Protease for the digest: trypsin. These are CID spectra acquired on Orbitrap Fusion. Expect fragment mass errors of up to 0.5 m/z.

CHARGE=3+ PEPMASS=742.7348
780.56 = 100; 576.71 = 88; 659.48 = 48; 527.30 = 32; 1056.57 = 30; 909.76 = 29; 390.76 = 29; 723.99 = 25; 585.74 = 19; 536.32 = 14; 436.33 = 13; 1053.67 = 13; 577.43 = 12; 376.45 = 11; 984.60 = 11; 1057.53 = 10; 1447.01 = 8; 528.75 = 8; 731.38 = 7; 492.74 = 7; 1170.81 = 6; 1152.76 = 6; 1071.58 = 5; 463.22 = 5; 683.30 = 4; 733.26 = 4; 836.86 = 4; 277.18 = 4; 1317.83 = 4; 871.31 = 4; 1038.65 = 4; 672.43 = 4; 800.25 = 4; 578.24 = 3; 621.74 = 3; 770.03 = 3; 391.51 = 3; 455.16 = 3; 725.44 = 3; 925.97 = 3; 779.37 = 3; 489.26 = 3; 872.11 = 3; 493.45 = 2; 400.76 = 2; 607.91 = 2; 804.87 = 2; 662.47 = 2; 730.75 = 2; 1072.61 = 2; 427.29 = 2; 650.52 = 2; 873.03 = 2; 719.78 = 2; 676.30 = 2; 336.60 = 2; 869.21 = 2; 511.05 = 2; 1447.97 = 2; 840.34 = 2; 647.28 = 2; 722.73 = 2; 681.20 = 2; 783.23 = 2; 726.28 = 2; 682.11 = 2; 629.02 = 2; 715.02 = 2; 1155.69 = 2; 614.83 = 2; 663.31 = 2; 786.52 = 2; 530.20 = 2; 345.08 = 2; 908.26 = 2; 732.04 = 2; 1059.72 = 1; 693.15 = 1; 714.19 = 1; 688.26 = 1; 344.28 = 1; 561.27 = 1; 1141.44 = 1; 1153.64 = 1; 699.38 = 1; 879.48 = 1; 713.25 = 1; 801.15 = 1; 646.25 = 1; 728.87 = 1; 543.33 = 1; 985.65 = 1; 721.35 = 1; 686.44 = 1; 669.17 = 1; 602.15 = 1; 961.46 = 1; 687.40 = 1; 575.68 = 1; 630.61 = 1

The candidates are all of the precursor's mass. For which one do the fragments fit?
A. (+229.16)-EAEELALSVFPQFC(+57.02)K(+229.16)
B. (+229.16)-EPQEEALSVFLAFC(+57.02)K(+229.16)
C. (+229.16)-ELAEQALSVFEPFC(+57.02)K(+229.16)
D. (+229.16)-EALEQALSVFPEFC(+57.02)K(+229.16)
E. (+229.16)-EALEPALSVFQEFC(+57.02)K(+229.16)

Final answer: C, (+229.16)-ELAEQALSVFEPFC(+57.02)K(+229.16).

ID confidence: high, 99%
Interpreted peaks: 376.45 (y1), 390.76 (y4++), 436.33 (b6++), 527.30 (b8-H2O++), 536.32 (y2), 576.71 (b9-H2O++), 585.74 (b9++), 650.52 (b10-H2O++), 659.48 (b10++), 672.43 (b4), 683.30 (y3), 723.99 (b11++), 780.56 (y4), 909.76 (y5), 984.60 (b7), 985.65 (b7 isotope), 1038.65 (y6-H2O), 1053.67 (b8-H2O), 1056.57 (y6), 1057.53 (y6 isotope), 1071.58 (b8), 1072.61 (b8 isotope), 1152.76 (b9-H2O), 1153.64 (b9-H2O isotope), 1170.81 (b9), 1317.83 (b10), 1447.01 (b11), 1447.97 (b11 isotope)